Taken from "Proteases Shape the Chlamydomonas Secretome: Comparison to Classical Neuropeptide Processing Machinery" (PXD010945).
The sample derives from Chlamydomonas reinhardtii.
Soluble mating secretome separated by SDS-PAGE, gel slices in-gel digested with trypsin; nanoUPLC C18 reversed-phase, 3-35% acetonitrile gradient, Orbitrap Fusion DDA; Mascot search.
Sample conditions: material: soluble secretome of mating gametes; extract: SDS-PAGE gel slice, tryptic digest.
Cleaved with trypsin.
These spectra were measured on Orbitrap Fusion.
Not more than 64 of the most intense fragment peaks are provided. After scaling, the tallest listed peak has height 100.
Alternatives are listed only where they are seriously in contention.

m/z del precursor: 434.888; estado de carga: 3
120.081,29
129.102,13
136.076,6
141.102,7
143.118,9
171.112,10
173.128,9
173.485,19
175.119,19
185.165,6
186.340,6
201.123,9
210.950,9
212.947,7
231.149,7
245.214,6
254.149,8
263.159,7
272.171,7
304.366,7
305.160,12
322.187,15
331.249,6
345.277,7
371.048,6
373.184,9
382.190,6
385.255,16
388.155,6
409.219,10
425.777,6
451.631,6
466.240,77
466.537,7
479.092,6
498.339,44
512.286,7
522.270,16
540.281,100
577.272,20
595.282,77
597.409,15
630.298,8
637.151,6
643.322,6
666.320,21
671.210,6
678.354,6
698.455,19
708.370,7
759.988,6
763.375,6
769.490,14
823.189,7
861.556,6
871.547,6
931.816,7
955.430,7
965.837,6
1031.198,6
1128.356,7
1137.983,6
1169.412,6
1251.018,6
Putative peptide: KYTFPAEGSFR (confidence 0.99)
Molecular formula: C61H87N15O17
Calculated mass: 1301.6404 Da
Share of listed intensity explained: 51%
Backbone bonds with an ion: 7 of 10
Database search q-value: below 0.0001
Protein match: Guanine deaminase (CHLRE_03g145267v5, A0A2K3DVB1)
Organism: Chlamydomonas reinhardtii
Neutral mass: 1301.642 Da
Fragment assignments:
120.081,29 imm. F
129.102,13 unassigned
136.076,6 imm. Y
141.102,7 unassigned
143.118,9 unassigned
171.112,10 unassigned
173.128,9 unassigned
173.485,19 unassigned
175.119,19 y1
185.165,6 unassigned
186.340,6 unassigned
201.123,9 unassigned
210.950,9 unassigned
212.947,7 unassigned
231.149,7 unassigned
245.214,6 unassigned
254.149,8 unassigned
263.159,7 unassigned
272.171,7 unassigned
304.366,7 unassigned
305.160,12 y2-NH3
322.187,15 y2
331.249,6 unassigned
345.277,7 unassigned
371.048,6 unassigned
373.184,9 y7-H2O 2+
382.190,6 y7 2+
385.255,16 unassigned
388.155,6 unassigned
409.219,10 y3
425.777,6 unassigned
451.631,6 unassigned
466.240,77 y4
466.537,7 unassigned
479.092,6 unassigned
498.339,44 unassigned
512.286,7 a4
522.270,16 b4-H2O
540.281,100 b4
577.272,20 y5-H2O
595.282,77 y5
597.409,15 unassigned
630.298,8 unassigned
637.151,6 unassigned
643.322,6 unassigned
666.320,21 y6
671.210,6 unassigned
678.354,6 unassigned
698.455,19 unassigned
708.370,7 b6
759.988,6 unassigned
763.375,6 y7
769.490,14 unassigned
823.189,7 unassigned
861.556,6 unassigned
871.547,6 unassigned
931.816,7 unassigned
955.430,7 unassigned
965.837,6 unassigned
1031.198,6 unassigned
1128.356,7 unassigned
1137.983,6 unassigned
1169.412,6 unassigned
1251.018,6 unassigned